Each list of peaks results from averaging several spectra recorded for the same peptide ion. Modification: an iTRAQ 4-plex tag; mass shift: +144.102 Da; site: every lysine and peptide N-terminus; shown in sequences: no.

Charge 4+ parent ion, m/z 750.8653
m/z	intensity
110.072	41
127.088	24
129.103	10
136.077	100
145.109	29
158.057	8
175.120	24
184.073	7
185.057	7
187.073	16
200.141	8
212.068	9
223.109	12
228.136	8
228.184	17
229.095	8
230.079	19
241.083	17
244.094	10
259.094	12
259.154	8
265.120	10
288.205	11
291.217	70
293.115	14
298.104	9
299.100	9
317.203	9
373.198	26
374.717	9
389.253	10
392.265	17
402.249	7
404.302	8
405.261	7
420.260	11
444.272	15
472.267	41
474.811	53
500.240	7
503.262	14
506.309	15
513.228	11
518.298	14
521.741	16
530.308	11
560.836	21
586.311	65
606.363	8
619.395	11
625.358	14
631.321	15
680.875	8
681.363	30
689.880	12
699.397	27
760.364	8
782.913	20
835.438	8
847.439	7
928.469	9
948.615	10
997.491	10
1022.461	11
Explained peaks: Y immonium = 136.077; tag ion = 145.109; int(EG) = 187.073; int(NI-28) = 200.141; int(NI) = 228.136; int(ND) = 230.079; int(EE-18) = 241.083; int(EE) = 259.094; b1 = 259.154; int(YE-28) = 265.120; y1 = 291.217; int(YE) = 293.115; b2 = 373.198; y2 = 392.265; a3 = 444.272; b3 = 472.267; y6^2 = 474.811; y3 = 506.309; y8^2 = 560.836; b4 = 586.311; y4 = 619.395; y9^2 = 625.358; y10-18^2 = 680.875; y10^2 = 689.880; b5 = 699.397; y12^2 = 782.913; y13^2 = 847.439; b7 = 928.469; y6 = 948.615; b8-18 = 997.491
Peptide candidates:
* NNVNINDSYEEGEEEGDGKLNTK 99%
PTMs: only the fixed ones
Molecular formula: C116[13C]9H198N33[15N]3O49
Calculated monoisotopic mass: 2999.4321 Da
Intensity explained: 62%
Bond coverage: 16 of 22
Protein: MATH and LRR domain-containing protein PFE0570w (PFE0570w, Q8I3Z1)
Organism: Plasmodium falciparum
Order not shown by the fragments: N6-D7, S8-E10, G12-E13, G16-D17, G18-K19

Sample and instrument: Species of origin: Plasmodium falciparum. Fragmentation type: HCD.